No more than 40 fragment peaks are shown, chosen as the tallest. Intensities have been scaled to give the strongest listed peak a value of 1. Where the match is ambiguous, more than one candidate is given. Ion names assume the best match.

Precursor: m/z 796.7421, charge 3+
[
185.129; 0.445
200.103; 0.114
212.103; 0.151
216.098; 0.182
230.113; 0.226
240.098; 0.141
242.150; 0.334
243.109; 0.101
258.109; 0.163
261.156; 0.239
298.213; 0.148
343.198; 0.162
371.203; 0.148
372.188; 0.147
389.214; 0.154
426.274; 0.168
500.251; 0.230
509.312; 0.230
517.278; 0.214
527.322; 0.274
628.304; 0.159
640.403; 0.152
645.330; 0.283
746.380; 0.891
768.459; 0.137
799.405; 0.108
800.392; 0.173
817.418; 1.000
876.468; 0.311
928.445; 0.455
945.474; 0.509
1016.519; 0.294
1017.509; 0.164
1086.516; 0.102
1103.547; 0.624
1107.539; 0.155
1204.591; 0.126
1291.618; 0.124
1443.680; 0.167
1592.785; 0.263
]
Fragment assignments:
261.156,y2 +NK
389.214,y3 +Q
517.278,y4 +Q
645.330,y5 +Q
746.380,y6 +T
817.418,y7 +A
945.474,y8 +Q
1016.519,y9 +A
1103.547,y10 +S
1204.591,y11 +T
1291.618,y12 +S
185.129,b2 +IA
298.213,b3 +I
426.274,b4 +Q
527.322,b5 +T
640.403,b6 +L
768.459,b7 +Q
371.203,y3-H2O
372.188,y3-NH3
500.251,y4-NH3
628.304,y5-NH3
799.405,y7-H2O
800.392,y7-NH3
928.445,y8-NH3
1086.516,y10-NH3
509.312,b5-H2O
200.103,int AQ
212.103,int QT-H2O
216.098,int NT
230.113,int QT
242.150,int IQ
243.109,int QN
343.198,int IQT
Sequences that fit:
#1 IAIQTLQNTNSTSAQATQQQNK (99%)
Modified residues: none
Formula: C97H166N32O38
Calculated mass: 2387.2041 Da
Error: +0.2 ppm
Bonds covered: 17 of 21
Precursor neutral mass: 2387.204 Da
Stretches of unproven order: I1-A2, N8-N10, N21-K22

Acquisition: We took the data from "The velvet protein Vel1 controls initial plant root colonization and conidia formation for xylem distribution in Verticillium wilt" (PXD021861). The sample was taken from Verticillium dahliae JR2. Conditions of this sample: strain: JR2; material: mycelium; medium: potato dextrose medium; time: 72 h growth; extract: GFP-Trap affinity pull-down. Enzymatic digestion was performed using trypsin. Which instrument? Q Exactive HF. Note that fragments of known charge are reported as if singly charged.